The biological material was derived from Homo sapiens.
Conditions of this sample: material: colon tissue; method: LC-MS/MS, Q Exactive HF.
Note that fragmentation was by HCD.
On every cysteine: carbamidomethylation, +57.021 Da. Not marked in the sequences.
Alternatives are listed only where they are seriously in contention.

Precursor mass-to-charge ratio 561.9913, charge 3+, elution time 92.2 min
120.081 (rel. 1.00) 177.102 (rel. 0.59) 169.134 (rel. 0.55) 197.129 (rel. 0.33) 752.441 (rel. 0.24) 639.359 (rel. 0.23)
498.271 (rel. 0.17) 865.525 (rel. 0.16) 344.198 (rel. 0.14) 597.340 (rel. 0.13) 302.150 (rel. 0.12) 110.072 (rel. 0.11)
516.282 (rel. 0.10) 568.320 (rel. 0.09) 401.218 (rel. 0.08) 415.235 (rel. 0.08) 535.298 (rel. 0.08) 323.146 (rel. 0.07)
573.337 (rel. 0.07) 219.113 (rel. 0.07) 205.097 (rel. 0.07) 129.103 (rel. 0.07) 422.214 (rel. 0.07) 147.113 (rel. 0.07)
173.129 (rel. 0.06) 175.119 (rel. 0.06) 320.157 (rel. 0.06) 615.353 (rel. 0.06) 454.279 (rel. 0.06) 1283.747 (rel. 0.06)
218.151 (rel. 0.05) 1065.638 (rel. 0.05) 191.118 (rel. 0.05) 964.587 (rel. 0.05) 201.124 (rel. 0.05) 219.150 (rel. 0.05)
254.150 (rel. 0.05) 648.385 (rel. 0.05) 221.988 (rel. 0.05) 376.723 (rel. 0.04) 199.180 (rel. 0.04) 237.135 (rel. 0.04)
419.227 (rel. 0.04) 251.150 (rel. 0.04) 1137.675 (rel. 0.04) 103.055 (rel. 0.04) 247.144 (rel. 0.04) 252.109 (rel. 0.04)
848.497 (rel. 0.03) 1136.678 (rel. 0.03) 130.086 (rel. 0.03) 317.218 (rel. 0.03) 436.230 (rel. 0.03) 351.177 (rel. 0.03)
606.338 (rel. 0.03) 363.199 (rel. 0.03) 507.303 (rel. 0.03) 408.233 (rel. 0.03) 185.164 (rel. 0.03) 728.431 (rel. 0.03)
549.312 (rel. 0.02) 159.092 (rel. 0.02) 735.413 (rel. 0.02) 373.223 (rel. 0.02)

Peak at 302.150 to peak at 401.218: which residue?
Delta = 99.068; match: valine (V) (residue mass 99.068).

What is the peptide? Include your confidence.
GFPVFATVILANHVAK
Estimated probability: 99%

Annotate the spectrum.
110.072 → immonium H
120.081 → immonium F
129.103 → y1-H2O
130.086 → y1-NH3
147.113 → y1
169.134 → int(PV-CO)
177.102 → a2
191.118 → int(FA-CO)
197.129 → int(PV)
201.124 → y2-NH3
205.097 → b2
218.151 → y2
219.113 → int(FA)
219.150 → int(VF-CO)
237.135 → int(HV)
247.144 → int(VF)
252.109 → int(NH)
302.150 → b3
317.218 → y3
323.146 → int(ANH)
344.198 → int(FPV)
351.177 → int(NHV)
373.223 → a4
376.723 → y7++
401.218 → b4
415.235 → int(PVFA)
419.227 → int(VFAT)
422.214 → int(ANHV)
436.230 → int(LANH)
454.279 → y4
516.282 → int(PVFAT)
568.320 → y5
615.353 → int(PVFATV)
639.359 → y6
735.413 → y7-NH3
752.441 → y7
848.497 → y8-NH3
865.525 → y8
964.587 → y9
1065.638 → y10
1136.678 → y11
1137.675 → y11 M+1
1283.747 → y12

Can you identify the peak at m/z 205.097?
m/z 205.097 corresponds to b2, i.e. the first 2 residues (GF), charge 1+.